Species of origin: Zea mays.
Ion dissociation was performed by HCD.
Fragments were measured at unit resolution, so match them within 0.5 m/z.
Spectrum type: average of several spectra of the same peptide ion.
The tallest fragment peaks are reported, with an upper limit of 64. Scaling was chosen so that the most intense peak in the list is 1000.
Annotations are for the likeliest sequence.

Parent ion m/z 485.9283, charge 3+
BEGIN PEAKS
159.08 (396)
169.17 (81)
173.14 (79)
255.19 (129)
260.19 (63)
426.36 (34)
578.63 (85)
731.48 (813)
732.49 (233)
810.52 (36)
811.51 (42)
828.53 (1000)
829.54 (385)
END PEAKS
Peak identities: y7 731.48; y8 +P 828.53; y11++ +SQL 578.63; y2-NH3 255.19; y8-NH3 811.51; b2-H2O 169.17; a2 159.08; y7 isotope 732.49; y8 isotope 829.54
Candidate: DALSQLPPGHPAPR
Estimated confidence: tentative